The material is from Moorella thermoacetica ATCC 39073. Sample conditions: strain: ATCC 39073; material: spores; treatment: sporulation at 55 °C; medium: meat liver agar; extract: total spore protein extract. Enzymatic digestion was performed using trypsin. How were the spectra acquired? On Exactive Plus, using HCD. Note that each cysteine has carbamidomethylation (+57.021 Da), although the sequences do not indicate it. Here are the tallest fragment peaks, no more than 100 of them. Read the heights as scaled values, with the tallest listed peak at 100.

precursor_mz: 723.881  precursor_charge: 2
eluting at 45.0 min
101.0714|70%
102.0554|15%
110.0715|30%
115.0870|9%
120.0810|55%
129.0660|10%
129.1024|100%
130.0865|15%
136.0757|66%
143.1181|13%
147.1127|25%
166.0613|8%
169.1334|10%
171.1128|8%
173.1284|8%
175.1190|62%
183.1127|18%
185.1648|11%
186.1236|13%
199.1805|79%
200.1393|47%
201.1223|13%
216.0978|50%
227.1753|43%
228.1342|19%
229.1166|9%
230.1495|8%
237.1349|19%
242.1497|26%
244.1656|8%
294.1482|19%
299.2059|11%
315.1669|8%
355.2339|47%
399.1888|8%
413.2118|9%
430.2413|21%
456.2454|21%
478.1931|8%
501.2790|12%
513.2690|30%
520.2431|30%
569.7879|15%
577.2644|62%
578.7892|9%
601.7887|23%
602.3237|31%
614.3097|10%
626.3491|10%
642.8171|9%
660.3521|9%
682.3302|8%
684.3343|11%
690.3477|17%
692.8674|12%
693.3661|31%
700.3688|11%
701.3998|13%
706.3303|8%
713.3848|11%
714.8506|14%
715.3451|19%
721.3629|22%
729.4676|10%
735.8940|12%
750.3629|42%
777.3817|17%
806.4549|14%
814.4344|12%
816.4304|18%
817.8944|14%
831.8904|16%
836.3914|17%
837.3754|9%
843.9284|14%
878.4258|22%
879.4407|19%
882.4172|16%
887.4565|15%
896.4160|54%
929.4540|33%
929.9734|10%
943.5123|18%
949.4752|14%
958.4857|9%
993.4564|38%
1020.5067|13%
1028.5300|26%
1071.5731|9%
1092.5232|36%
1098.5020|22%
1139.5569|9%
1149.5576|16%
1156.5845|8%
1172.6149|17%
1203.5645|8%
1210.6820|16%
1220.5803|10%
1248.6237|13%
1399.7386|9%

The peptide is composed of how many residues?
13 residues in total.

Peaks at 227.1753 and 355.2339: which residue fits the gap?
Taking the difference yields 128.0586, in agreement with glutamine (Q), residue mass 128.0586.

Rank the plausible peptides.
LLQVDTSLGPEM(ox)K
Posterior probability: 99%

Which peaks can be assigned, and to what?
101.0714 = Q immonium, 102.0554 = E immonium, 129.1024 = y1-H2O, 130.0865 = y1-NH3, 147.1127 = y1, 199.1805 = a2, 227.1753 = b2, 230.1495 = y2-CH4SO, 294.1482 = y2, 355.2339 = b3, 456.2454 = y4-CH4SO, 513.2690 = y5-CH4SO, 520.2431 = y4, 577.2644 = y5, 601.7887 = y11-H2O²⁺, 626.3491 = y6-CH4SO, 690.3477 = y6, 713.3848 = y7-CH4SO, 777.3817 = y7, 814.4344 = y8-CH4SO, 878.4258 = y8, 929.4540 = y9-CH4SO, 993.4564 = y9, 1028.5300 = y10-CH4SO, 1092.5232 = y10, 1156.5845 = y11-CH4SO, 1203.5645 = y11-NH3, 1220.5803 = y11

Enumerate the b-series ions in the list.
b2 and b3.